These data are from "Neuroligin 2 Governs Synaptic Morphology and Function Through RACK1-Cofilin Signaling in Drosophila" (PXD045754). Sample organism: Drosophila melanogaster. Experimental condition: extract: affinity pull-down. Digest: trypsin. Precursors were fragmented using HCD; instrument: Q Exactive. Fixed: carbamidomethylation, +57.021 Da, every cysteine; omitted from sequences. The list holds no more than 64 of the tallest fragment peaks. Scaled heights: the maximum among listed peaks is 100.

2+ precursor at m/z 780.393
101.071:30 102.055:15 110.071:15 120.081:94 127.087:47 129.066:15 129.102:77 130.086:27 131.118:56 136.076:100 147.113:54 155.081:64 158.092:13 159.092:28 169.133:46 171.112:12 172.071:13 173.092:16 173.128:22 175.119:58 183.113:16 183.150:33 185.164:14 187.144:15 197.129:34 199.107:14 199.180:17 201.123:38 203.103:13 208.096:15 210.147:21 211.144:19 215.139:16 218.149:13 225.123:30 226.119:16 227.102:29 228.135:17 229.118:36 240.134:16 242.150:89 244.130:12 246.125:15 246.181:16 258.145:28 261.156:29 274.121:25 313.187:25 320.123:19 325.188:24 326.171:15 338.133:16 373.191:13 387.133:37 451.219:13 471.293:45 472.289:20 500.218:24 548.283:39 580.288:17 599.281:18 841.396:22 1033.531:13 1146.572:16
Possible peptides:
- LQATPECLVSWQK: 90%
Intensity explained: 24%
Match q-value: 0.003
Protein match: Tubulin-specific chaperone D (Tbcd, Q9VQ78)
Position in protein: 685-697
Organism: Drosophila melanogaster
Neutral mass: 1558.771 Da
Annotation: y1 +K (147.113), y4 +SWQ (548.283), b2 +LQ (242.150), b3 +A (313.187), y1-H2O (129.102), y1-NH3 (130.086), y2-NH3 (258.145), b2-NH3 (225.123), imm Q (101.071), imm E (102.055), imm W (159.092)